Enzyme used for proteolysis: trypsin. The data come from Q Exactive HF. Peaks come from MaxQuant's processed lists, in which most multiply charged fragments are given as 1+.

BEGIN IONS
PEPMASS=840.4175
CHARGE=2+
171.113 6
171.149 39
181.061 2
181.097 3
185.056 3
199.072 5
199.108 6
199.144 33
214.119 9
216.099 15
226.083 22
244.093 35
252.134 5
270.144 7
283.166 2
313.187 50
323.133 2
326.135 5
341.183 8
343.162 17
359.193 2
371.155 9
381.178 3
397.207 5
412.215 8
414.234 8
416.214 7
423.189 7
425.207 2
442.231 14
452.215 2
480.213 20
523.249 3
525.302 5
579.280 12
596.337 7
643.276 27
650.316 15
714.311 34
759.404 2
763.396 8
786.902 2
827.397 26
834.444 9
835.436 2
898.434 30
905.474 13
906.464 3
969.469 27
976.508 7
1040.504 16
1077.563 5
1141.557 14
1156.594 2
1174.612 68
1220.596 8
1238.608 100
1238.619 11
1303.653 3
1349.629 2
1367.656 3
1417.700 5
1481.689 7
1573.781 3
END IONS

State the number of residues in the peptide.
A total of 16 residues.

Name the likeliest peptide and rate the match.
VVNEPTAAALAYGM[Oxidation]EK
Confidence in the match: confident, 99%
Could also be: -

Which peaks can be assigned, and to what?
171.113 (internal PT-CO); 171.149 (a2); 181.097 (internal PT-H2O); 199.108 (internal PT); 199.144 (b2); 214.119 (internal VN); 216.099 (internal NE-CO); 226.083 (internal NE-H2O); 244.093 (internal NE); 252.134 (internal PTA-H2O); 270.144 (internal PTA); 313.187 (b3); 341.183 (internal PTAA); 343.162 (internal VNE); 359.193 (y3-CH4SO); 414.234 (a4); 416.214 (y4-CH4SO); 423.189 (y3); 425.207 (b4-NH3); 442.231 (b4); 480.213 (y4); 525.302 (internal PTAAAL); 579.280 (y5-CH4SO); 643.276 (y5); 650.316 (y6-CH4SO); 714.311 (y6); 763.396 (y7-CH4SO); 827.397 (y7); 835.436 (b9-H2O); 898.434 (y8); 905.474 (y9-CH4SO); 969.469 (y9); 976.508 (y10-CH4SO); 1040.504 (y10); 1077.563 (y11-CH4SO); 1141.557 (y11); 1174.612 (y12-CH4SO); 1220.596 (y12-H2O); 1238.608 (y12); 1303.653 (y13-CH4SO); 1349.629 (y13-H2O); 1367.656 (y13); 1417.700 (y14-CH4SO); 1481.689 (y14)

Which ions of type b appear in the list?
b2, b3 and b4.